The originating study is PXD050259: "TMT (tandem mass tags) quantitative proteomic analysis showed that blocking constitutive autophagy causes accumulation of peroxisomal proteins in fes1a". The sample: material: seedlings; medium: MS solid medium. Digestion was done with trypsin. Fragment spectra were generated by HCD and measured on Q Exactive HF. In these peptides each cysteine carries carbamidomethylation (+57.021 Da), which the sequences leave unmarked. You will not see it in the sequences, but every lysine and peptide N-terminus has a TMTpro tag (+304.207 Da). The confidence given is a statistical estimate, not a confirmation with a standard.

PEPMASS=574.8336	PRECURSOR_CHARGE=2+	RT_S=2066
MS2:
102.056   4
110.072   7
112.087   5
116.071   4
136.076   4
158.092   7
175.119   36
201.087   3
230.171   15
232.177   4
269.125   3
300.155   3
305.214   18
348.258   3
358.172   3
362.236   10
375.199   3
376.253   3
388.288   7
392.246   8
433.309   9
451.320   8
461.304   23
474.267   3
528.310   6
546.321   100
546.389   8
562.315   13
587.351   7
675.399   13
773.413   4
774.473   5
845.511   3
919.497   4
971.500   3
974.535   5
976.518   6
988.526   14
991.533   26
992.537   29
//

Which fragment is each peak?
102.056: E immonium
112.087: R-NH3 immonium
158.092: y1-NH3
175.119: y1
300.155: GEI internal
305.214: tag ion
348.258: a1
358.172: y3-NH3
375.199: y3
376.253: b1
474.267: y4
562.315: b3
587.351: y5
675.399: b4
773.413: y7
774.473: b5
845.511: b6
974.535: b7

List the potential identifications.
1. AGEIVAER, probability 99%

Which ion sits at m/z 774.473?
That's b5 at m/z 774.473, in other words the first 5 residues (AGEIV), charge 1+.